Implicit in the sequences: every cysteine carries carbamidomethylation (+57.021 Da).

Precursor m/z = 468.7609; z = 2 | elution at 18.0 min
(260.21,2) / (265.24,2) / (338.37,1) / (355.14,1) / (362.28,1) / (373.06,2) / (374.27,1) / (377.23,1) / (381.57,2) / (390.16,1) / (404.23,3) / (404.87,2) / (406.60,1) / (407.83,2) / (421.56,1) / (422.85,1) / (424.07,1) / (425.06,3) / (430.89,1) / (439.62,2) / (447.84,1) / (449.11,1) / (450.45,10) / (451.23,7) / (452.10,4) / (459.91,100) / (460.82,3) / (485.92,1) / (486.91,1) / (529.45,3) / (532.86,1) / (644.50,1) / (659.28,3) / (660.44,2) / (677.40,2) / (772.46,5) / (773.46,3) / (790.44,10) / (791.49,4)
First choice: EYDRLIK
Conf.: firm
Modified residues: none; Molecular formula: C42H69N11O13; Order not shown by the fragments: Y2-D3, R4-I6
Assigned peaks:
404.23 y6++
459.91 precursor-H2O++
529.45 y4
659.28 b5-H2O
660.44 b5-H2O isotope
772.46 b6-H2O
790.44 b6
791.49 b6 isotope

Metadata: Sampled organism(s): Staphylococcus aureus. The sample: genotype: srtA deletion; treatment: albumin bait; extract: albumin pull-down. The proteins underwent trypsin digestion. Mass spectrometer LTQ Orbitrap Elite, fragmentation CID. Low-resolution MS/MS; allow 0.5 m/z on fragment masses.